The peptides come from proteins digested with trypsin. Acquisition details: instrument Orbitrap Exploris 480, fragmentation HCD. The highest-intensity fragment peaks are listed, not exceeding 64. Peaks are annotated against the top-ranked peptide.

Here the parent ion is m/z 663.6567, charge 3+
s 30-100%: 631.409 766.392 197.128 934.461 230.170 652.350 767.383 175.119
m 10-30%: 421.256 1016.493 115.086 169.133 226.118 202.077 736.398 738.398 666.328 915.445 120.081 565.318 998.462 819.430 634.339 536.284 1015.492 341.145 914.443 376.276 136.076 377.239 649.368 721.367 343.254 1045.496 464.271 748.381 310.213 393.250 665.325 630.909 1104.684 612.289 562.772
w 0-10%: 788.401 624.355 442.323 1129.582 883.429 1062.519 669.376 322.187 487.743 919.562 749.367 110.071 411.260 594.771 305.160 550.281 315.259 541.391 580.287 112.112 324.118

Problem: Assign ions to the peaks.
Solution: 120.081 = immonium F; 175.119 = y1; 230.170 = cleaved tag; 305.160 = y2-NH3; 322.187 = y2; 341.145 = int(PQD); 377.239 = b1; 421.256 = y3; 464.271 = b2; 536.284 = y4; 565.318 = b3; 580.287 = y10-CH4SO++; 612.289 = y10++; 624.355 = a4; 634.339 = b4-H2O; 649.368 = y5; 652.350 = b4; 736.398 = y6; 738.398 = a5; 748.381 = b5-H2O; 749.367 = b5-NH3; 766.392 = b5; 819.430 = y7-CH4SO; 883.429 = y7; 934.461 = y8-CH4SO; 998.462 = y8; 1062.519 = y9-CH4SO

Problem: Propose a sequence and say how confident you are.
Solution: (tmt)-FSTSNPQDM(ox)SLDVFR
Match probability: 0.99

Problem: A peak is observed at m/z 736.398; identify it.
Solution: The signal at m/z 736.398 is annotated y6: the last 6 residues (SLDVFR), charge 1+.

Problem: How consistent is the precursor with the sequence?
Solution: Referenced to the computed m/z of 663.6577, the error is -1.5 ppm.